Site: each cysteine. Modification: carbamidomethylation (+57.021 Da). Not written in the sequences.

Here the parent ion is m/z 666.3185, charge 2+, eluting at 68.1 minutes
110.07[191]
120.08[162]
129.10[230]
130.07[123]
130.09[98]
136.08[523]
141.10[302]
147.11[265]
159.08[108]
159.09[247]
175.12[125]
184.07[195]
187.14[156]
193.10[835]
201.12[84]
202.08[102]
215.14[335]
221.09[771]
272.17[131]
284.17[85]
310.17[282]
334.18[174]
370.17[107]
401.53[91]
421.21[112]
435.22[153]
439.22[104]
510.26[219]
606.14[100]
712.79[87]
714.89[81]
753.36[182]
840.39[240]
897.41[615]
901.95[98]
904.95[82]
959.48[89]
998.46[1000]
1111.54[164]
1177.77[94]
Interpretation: GYITGSGWAEYK
Match confidence: 99%
Alternatives: none
Theoretical neutral mass: 1330.6194 Da | Bond coverage: 9 of 11 | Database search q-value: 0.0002 | Neutral mass: 1330.622 Da | Order not shown by the fragments: G1-Y2, G7-W8
Peak identities: y1 (147.11) | y2 (310.17) | y3 (439.22) | y4 (510.26) | y6 (753.36) | y7 (840.39) | y8 (897.41) | y9 (998.46) | y10 (1111.54) | b2 (221.09) | b3 (334.18) | b4 (435.22) | y1-H2O (129.10) | y1-NH3 (130.09) | y3-H2O (421.21) | a2 (193.10) | internal TG (159.08) | internal GSG-H2O (184.07) | internal IT-CO (187.14) | internal GSG (202.08) | internal IT (215.14) | imm. Y (136.08) | imm. W (159.09)

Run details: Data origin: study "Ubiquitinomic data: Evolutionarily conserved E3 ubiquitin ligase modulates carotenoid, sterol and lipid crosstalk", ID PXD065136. Sample organism: Phaffia rhodozyma. Conditions of this sample: strain: CBS 6938; material: cells; time: 12 h culture; extract: K-ε-GG ubiquitin remnant peptide enrichment. Cleaved with trypsin. These are HCD spectra acquired on Q Exactive HF-X.